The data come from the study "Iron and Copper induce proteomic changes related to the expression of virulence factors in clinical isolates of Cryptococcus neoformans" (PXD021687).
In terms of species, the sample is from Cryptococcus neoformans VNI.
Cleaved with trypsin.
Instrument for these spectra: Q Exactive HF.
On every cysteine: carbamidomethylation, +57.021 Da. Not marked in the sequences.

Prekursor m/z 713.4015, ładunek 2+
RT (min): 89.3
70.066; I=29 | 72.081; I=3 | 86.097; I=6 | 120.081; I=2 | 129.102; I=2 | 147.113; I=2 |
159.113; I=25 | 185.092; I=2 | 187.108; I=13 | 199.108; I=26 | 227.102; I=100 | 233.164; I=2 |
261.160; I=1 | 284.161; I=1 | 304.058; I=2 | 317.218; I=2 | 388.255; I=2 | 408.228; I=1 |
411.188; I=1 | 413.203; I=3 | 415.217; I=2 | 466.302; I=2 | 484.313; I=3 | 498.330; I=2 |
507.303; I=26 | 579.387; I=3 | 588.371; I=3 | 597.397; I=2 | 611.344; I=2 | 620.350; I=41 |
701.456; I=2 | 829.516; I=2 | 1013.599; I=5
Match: SVPEPSGALSLAGLK (0.99)
Formula: C63H108N16O21
Calculated mass: 1424.7875 Da
Bond coverage: 9 of 14
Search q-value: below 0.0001
Protein match: Threonine dehydratase (CNAG_07529, J9VIL5)
Species: Cryptococcus neoformans
Residues whose order the peaks leave open: S1-V2, P5-S6, G7-A8, S10-L11, G13-L14
Marked peaks:
70.066; I=29 "immonium P" | 72.081; I=3 "immonium V" | 86.097; I=6 "immonium L/I" | 120.081; I=2 "?" | 129.102; I=2 "y_1-H2O" | 147.113; I=2 "y_1" |
159.113; I=25 "a_2" | 185.092; I=2 "PS internal" | 187.108; I=13 "b_2" | 199.108; I=26 "PE-CO internal" | 227.102; I=100 "PE internal" | 233.164; I=2 "?" |
261.160; I=1 "?" | 284.161; I=1 "b_3" | 304.058; I=2 "?" | 317.218; I=2 "y_3" | 388.255; I=2 "y_4" | 408.228; I=1 "?" |
411.188; I=1 "PEPS internal" | 413.203; I=3 "b_4" | 415.217; I=2 "?" | 466.302; I=2 "?" | 484.313; I=3 "y_5-NH3" | 498.330; I=2 "?" |
507.303; I=26 "y_11^2+" | 579.387; I=3 "?" | 588.371; I=3 "y_6" | 597.397; I=2 "?" | 611.344; I=2 "y_13-H2O^2+" | 620.350; I=41 "y_13^2+" |
701.456; I=2 "y_7" | 829.516; I=2 "y_9" | 1013.599; I=5 "y_11"